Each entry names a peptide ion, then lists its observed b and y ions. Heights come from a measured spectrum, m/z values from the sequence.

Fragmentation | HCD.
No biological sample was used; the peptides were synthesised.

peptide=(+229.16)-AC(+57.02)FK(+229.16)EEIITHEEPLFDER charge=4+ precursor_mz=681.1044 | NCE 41
175.119 270 y1
301.207 50 b1
304.162 829 y2
388.701 20 y6 2+
419.188 30 y3
461.238 60 b2
483.286 170 b4 2+
547.807 200 b5 2+
563.313 30 b10 3+
566.257 100 y4
586.273 30 y9 2+
606.327 50 b11 3+
608.306 30 b3
612.328 999 b6 2+
668.870 629 b7 2+
679.341 80 y5
725.412 390 b8 2+
775.936 260 b9 2+
776.394 500 y6
844.466 20 b10 2+
905.436 100 y7
1034.479 100 y8
1171.538 30 y9
1223.649 20 b6
1272.585 10 y10
1336.734 10 b7

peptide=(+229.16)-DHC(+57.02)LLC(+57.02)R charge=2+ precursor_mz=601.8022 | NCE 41
175.119 529 y1
335.150 70 y2
345.197 599 b1
378.189 210 b4 2+
448.234 120 y3
482.256 410 b2
561.318 110 y4
642.287 569 b3
721.348 280 y5
755.371 380 b4
858.407 999 y6
868.455 160 b5
1028.485 40 b6

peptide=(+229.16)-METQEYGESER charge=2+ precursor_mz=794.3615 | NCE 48
175.119 999 y1
304.162 110 y2
361.211 450 b1
391.194 330 y3
490.253 549 b2
520.236 40 y4
577.258 100 y5
591.301 310 b3
719.360 280 b4
740.321 180 y6
848.402 230 b5
869.364 40 y7
997.422 30 y8
1011.465 20 b6
1068.487 30 b7
1098.470 30 y9
1197.530 10 b8
1227.512 10 y10

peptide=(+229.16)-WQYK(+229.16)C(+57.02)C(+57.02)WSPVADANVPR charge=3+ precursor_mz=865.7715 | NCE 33
175.119 224 y1
272.172 241 y2
416.250 241 b1
532.818 138 b4 2+
544.308 241 b2
556.320 999 y5
612.834 121 b5 2+
671.347 172 y6
692.849 396 b6 2+
742.384 172 y7
785.889 431 b7 2+
829.405 844 b8 2+
927.465 241 b10 2+
938.505 655 y9
1020.497 637 b12 2+
1025.537 310 y10
1026.503 241 y15 2+
1090.533 241 y16 2+
1113.037 241 b14 2+
1211.617 155 y11

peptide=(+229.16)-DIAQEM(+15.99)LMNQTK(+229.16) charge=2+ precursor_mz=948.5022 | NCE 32
345.197 999 b1
376.276 889 y1
458.281 659 b2
477.323 470 y2
529.318 689 b3
605.382 330 y3
657.377 569 b4
719.425 529 y4
786.419 709 b5
850.465 430 y5
933.455 180 b6
963.549 330 y6
1110.585 110 y7
1177.579 100 b8
1239.627 110 y8
1291.622 70 b9
1367.686 70 y9
1419.681 40 b10
1438.723 150 y10
1520.729 70 b11
1551.807 60 y11

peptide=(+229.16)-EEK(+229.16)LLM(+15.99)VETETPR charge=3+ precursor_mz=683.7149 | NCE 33
175.119 250 y1
272.172 190 y2
359.213 160 b1
373.219 599 y3
423.260 220 b3 2+
479.802 589 b4 2+
488.255 130 b2
502.262 70 y4
536.344 999 b5 2+
603.310 350 y5
609.862 400 b6 2+
659.396 190 b7 2+
723.918 290 b8 2+
732.352 150 y6
774.441 100 b9 2+
781.445 70 y11 2+
831.421 160 y7
838.963 260 b10 2+
845.966 30 y12 2+
889.487 140 b11 2+
938.013 60 b12 2+
978.456 70 y8

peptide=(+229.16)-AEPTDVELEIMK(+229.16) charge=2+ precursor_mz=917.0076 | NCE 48
301.207 999 b1
376.276 360 y1
430.250 829 b2
507.316 250 y2
527.303 60 b3
620.400 110 y3
628.350 50 b4
743.377 619 b5
749.443 40 y4
842.446 90 b6
862.527 30 y5
971.488 140 b7
991.570 10 y6
1084.572 30 b8
1090.638 10 y7
1213.615 30 b9

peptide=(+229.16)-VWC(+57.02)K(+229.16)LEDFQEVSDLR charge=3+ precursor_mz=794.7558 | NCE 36
175.119 230 y1
288.203 999 y2
329.239 210 b1
403.230 20 y3
490.262 30 y4
515.318 50 b2
516.807 90 b4 2+
573.349 80 b5 2+
589.330 80 y5
637.870 120 b6 2+
675.349 20 b3
695.384 460 b7 2+
718.373 60 y6
768.918 80 b8 2+
832.947 150 b9 2+
846.432 40 y7
854.459 30 y12 2+
897.468 240 b10 2+
934.475 60 y13 2+
947.003 50 b11 2+
990.519 40 b12 2+
993.500 240 y8
1027.514 130 y14 2+
1032.606 10 b4
1048.032 330 b13 2+
1104.574 50 b14 2+
1108.527 80 y9
1237.570 60 y10
1350.654 50 y11
1389.760 20 b7

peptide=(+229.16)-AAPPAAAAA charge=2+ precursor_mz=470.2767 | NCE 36
161.092 130 y2
301.207 70 b1
372.244 440 b2
469.297 200 b3
637.387 999 b5
708.424 470 b6
779.461 60 b7

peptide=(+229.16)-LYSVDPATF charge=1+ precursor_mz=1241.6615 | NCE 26
343.254 40 b1
435.224 20 y4
506.318 60 b2
593.350 60 b3
692.418 120 b4
807.445 999 b5
899.415 20 y8
904.498 20 b6
975.535 90 b7
1076.583 120 b8

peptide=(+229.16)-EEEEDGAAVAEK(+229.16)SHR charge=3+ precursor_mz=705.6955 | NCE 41
175.119 999 y1
312.178 170 y2
359.213 360 b1
378.738 240 y4 2+
399.210 180 y3
443.259 50 y5 2+
478.777 100 y6 2+
488.255 350 b2
528.312 140 y7 2+
563.830 110 y8 2+
599.349 90 y9 2+
617.298 370 b3
627.859 889 y10 2+
685.373 140 y11 2+
746.341 260 b4
749.894 110 y12 2+
756.468 110 y4
814.416 80 y13 2+
858.938 110 b12 2+
861.368 569 b5
878.937 110 y14 2+
885.510 100 y5
902.454 120 b13 2+
918.389 410 b6
956.547 290 y6
970.984 230 b14 2+
989.426 360 b7
1055.616 110 y7
1060.463 310 b8
1126.653 80 y8
1159.532 90 b9
1230.569 40 b10
1254.712 50 y10
1359.611 30 b11
1369.739 30 y11

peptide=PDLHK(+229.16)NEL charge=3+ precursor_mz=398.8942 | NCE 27
132.102 303 y1
213.087 303 b2
232.119 363 b4 2+
261.145 30 y2
326.171 121 b3
375.187 76 y3
410.748 666 b5 2+
435.256 469 y5 2+
463.230 121 b4
467.769 832 b6 2+
491.798 287 y6 2+
532.290 893 b7 2+
549.311 999 y7 2+
732.445 212 y4
869.504 30 y5